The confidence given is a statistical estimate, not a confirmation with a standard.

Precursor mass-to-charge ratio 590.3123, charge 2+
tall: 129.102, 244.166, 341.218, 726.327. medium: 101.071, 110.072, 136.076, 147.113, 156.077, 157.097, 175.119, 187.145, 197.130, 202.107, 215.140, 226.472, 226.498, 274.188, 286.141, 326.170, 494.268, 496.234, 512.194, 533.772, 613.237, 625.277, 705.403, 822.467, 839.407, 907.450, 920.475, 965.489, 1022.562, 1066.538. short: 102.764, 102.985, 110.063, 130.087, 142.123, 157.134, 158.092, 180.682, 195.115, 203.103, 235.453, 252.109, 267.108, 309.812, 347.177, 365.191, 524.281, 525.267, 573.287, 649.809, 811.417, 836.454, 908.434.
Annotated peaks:
- y1, 147.113
- y2, 244.166
- y3, 341.218
- y6, 705.403
- y7, 836.454
- y8, 965.489
- y9, 1066.538
- y9++, 533.772
- b2, 215.140
- b6, 726.327
- b7, 839.407
- y1-H2O, 129.102
- y1-NH3, 130.087
- b2-H2O, 197.130
- b3-H2O, 326.170
- a2, 187.145
- a7, 811.417
- int PP, 195.115
- int HN, 252.109
- int HNI, 365.191
- int MHNI, 496.234
- int EMHN, 512.194
- imm H, 110.072
ID: ITEMHNIPPK [confident, 99%]
PTMs: none; Calculated monoisotopic mass: 1178.6118 Da; Precursor mass error: -1.5 ppm; Share of listed intensity explained: 62%; Cleavages seen: 8 of 9; Protein's organism: Saccharomyces cerevisiae; Observed mass: 1178.610 Da

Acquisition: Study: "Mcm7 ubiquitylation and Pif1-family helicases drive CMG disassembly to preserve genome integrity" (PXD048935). Sample species: Saccharomyces cerevisiae. Digestion was done with trypsin. Spectra were acquired on Orbitrap Exploris 480.